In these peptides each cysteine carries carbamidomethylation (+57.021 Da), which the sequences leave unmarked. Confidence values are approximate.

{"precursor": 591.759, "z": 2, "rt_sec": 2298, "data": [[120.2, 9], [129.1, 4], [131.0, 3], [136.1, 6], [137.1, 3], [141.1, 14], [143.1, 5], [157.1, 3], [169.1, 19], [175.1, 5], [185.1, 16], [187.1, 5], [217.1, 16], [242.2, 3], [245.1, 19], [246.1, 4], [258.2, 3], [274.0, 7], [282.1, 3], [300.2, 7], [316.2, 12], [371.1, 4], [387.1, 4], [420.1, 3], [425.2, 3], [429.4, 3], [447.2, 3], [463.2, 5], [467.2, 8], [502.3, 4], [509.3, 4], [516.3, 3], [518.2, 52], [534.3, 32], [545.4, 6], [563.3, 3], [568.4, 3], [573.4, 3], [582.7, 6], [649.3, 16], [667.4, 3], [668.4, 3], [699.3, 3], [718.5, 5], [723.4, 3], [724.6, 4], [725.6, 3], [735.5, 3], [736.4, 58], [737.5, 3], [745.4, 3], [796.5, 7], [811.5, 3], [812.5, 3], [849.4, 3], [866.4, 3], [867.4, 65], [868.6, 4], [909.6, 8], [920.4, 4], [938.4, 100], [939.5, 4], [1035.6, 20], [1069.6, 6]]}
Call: FPAMSDAYDR(+10)
How sure: 0.99
Alternative assignments: n/a
Calculated monoisotopic mass: 1181.5051 Da
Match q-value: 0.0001
Neutral mass: 1181.503 Da
Residues the ladder does not order: S5-A7
Interpreted peaks:
imm Y	136.1
y1	185.1
a2	217.1
b2	245.1
y2-H2O	282.1
y2	300.2
b3	316.2
b4	447.2
y3	463.2
y9++	518.2
y4 or b5	534.3
y5 or b6	649.3
y6	736.4
y6 isotope	737.5
y7-H2O	849.4
y7	867.4
y8-H2O	920.4
y8	938.4
y8 isotope	939.5
y9	1035.6

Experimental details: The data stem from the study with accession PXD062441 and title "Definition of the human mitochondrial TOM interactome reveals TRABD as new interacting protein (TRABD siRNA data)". In terms of species, the sample is from Homo sapiens. Sample details: strain: HEK293 Flp-In T-REx; material: whole cell lysate; medium: SILAC DMEM high glucose with 10% dialyzed FBS; time: 72 h after siRNA transfection; silac mix: TRABD siRNA versus non-targeting siRNA. Enzyme: trypsin. Tandem mass spectra were obtained on Orbitrap Ascend by means of HCD fragmentation. Fragment m/z values are accurate only to about 0.5.